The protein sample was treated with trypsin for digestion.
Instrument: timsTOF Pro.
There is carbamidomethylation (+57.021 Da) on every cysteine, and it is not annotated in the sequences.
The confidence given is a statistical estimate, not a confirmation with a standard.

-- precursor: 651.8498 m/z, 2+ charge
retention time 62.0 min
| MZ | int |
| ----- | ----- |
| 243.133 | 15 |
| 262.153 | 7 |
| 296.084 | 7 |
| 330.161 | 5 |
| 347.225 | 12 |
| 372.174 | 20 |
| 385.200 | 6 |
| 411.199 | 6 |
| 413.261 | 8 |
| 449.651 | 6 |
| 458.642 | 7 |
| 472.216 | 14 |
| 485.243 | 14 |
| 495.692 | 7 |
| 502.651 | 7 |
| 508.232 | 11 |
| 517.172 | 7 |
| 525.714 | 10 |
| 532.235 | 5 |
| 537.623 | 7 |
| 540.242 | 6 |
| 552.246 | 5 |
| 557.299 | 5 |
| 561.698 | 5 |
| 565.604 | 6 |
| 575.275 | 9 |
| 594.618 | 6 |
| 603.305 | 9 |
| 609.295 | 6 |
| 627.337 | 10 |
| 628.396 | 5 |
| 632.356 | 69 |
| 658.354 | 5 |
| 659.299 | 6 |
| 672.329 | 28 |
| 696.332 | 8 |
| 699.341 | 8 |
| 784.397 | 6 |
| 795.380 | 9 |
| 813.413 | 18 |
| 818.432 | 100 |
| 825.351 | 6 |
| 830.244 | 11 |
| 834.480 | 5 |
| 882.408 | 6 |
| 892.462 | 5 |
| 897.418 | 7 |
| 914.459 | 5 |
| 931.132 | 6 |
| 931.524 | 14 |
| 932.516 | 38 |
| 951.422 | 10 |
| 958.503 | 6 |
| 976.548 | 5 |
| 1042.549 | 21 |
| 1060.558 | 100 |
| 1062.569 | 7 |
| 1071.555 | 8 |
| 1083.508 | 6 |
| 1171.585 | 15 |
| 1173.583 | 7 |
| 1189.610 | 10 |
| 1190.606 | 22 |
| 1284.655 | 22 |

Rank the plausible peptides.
{"IEELWGEVVTK": "very high, 99%"}

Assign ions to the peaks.
347.225	y3
632.356	y6
818.432	y7
931.524	y8
1060.558	y9
1189.610	y10
243.133	b2
372.174	b3
1042.549	y9-18
1171.585	y10-18
472.216	int(WGEV)

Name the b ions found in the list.
b2 and b3.

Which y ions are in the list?
y3, y6, y7, y8, y9 and y10.

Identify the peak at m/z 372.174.
The peak at m/z 372.174 is assigned to b3, which represents the first 3 residues (IEE), charge 1+.

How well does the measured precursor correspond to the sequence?
Using the theoretical m/z of 651.8506, one obtains an error of -1.3 ppm.